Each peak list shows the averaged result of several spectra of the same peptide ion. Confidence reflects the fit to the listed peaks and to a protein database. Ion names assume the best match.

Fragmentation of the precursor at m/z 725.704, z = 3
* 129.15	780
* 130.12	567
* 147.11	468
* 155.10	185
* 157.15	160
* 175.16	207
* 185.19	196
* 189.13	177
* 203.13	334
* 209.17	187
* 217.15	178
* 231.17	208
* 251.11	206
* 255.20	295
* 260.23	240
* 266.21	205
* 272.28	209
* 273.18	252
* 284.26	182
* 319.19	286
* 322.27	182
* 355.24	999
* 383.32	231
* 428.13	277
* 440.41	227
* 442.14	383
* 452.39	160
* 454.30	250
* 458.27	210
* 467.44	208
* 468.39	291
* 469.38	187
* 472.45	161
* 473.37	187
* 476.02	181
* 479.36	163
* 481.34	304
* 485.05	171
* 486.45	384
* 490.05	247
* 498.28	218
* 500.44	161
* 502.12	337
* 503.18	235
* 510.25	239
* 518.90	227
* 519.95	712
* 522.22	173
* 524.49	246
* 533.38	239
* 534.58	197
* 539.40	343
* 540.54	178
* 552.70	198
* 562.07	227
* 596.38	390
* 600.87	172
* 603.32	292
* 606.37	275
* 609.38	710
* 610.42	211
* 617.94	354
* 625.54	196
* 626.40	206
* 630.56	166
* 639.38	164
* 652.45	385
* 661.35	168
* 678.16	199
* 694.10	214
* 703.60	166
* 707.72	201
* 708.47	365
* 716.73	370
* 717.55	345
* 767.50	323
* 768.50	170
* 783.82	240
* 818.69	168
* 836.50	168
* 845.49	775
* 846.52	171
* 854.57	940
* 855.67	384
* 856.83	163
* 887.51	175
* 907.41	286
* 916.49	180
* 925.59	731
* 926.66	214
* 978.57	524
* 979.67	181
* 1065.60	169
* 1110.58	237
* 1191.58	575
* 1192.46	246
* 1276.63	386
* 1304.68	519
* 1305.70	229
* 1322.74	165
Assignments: y1-H2O at 129.15; y1 at 147.11; a2 at 203.13; b2 at 231.17; y3 at 355.24; b9++ at 454.30; y4 at 468.39; b4 at 481.34; b10++ at 490.05; b11-H2O++ at 524.49; b11++ at 533.38; y5 at 539.40; b12++ at 562.07; b5 at 609.38; b5 isotope at 610.42; y6 at 652.45; b14++ at 661.35; y7 at 767.50; y7 isotope at 768.50; y8-H2O at 836.50; b18-H2O++ at 845.49; y8 at 854.57; y8 isotope at 855.67; b9 at 907.41; y19++ at 916.49; y9 at 925.59; y9 isotope at 926.66; b10 at 978.57; b11 at 1065.60; y11 at 1110.58
Peptide call: VMIHQPSGGASGQASDIAIHAK
Est. probability: 0.99
Other candidates: -
Mods: none | Molecular formula: C92H151N29O30S

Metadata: In terms of species, the sample is from Zea mays. MS2 fragmentation method: HCD. Fragment tolerance: 0.5 m/z.